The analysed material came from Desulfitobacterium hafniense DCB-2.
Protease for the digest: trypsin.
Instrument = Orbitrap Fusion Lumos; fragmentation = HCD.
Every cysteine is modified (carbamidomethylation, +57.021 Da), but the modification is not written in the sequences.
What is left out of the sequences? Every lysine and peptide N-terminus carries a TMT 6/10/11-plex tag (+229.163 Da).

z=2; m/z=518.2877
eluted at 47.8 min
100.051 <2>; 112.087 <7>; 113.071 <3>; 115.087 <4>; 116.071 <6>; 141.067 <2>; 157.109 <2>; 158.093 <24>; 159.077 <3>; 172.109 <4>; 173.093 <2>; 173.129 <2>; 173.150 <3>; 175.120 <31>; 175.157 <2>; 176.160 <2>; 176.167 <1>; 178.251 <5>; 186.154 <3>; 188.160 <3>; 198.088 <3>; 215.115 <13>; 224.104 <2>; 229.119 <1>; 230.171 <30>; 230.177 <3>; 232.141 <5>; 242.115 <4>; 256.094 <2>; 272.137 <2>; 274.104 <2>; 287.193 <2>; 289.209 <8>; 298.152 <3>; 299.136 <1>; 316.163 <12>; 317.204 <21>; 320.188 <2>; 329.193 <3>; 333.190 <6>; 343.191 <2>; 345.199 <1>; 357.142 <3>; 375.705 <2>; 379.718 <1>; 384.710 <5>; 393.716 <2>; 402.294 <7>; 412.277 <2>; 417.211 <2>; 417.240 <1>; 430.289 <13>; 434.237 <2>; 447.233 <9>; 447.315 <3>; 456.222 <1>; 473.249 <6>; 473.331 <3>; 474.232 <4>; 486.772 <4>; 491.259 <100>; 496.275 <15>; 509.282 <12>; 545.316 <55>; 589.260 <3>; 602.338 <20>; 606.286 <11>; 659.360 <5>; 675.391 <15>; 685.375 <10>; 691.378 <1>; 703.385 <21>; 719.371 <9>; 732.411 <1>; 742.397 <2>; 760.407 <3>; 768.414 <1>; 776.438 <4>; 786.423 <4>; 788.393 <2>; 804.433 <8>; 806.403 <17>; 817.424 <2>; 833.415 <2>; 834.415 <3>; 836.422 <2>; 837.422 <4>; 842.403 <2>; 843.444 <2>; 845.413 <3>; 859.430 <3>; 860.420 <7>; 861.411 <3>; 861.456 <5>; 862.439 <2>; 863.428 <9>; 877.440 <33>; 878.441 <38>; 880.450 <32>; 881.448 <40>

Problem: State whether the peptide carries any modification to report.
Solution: No, none.

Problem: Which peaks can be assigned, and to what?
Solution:
175.12 y1
232.14 y2
333.19 y3
434.24 y4
491.26 y5
606.29 y6
719.37 y7
317.20 b1
430.29 b2
545.32 b3
602.34 b4
703.39 b5
804.43 b6
861.46 b7
157.11 y1-H2O
158.09 y1-NH3
215.12 y2-NH3
316.16 y3-NH3
417.21 y4-NH3
473.25 y5-H2O
474.23 y5-NH3
589.26 y6-NH3
412.28 b2-H2O
685.38 b5-H2O
786.42 b6-H2O
843.44 b7-H2O
289.21 a1
402.29 a2
675.39 a5
776.44 a6
509.28 parent-H2O++
141.07 internal GT-H2O
159.08 internal GT
229.12 internal ID
256.09 internal DGT-H2O
274.10 internal DGT
112.09 Imm-R-NH3
230.17 whole tag

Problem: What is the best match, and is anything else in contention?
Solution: SIDGTTGR
Match probability: 0.99